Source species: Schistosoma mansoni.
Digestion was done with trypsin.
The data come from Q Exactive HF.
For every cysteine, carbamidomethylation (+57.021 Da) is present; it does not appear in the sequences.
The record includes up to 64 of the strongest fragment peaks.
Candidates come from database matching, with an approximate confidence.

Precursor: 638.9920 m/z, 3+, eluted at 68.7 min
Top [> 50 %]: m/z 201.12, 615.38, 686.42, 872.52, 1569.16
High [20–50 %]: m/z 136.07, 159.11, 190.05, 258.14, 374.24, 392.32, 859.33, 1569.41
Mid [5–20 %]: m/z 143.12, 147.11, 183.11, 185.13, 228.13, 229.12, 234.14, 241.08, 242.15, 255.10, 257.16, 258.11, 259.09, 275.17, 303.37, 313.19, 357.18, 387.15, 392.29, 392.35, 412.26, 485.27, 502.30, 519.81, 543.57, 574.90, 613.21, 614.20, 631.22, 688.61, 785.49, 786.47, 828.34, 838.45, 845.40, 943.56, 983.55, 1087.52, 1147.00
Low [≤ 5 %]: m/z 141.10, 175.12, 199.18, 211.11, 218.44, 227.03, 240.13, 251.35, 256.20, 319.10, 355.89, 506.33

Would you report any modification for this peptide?
None to report.

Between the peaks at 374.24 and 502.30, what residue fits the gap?
They sit 128.06 apart, and that matches glutamine (Q) (residue mass 128.06).

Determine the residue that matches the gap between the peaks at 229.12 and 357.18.
The residue matching the gap of 128.06 is glutamine (Q), residue mass 128.06.

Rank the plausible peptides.
DIQEEEDLASVALQVQK
Posterior probability: 99%
Runners-up: n/a

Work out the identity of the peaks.
147.11 y1, 275.17 y2, 374.24 y3, 502.30 y4, 615.38 y5, 686.42 y6, 785.49 y7, 872.52 y8, 943.56 y9, 229.12 b2, 357.18 b3, 859.33 b7, 257.16 y2-H2O, 258.14 y2-NH3, 485.27 y4-NH3, 211.11 b2-H2O, 201.12 a2, 185.13 int(LA), 228.13 int(QV), 241.08 int(EE-H2O), 242.15 int(IQ), 258.11 int(QE), 259.09 int(EE), 313.19 int(ALQ), 387.15 int(QEE), 412.26 int(VALQ)

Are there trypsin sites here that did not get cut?
None were missed.

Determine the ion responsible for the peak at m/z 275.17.
m/z 275.17: y2, the last 2 residues (QK), charge 1+.

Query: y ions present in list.
y1, y2, y3, y4, y5, y6, y7, y8 and y9.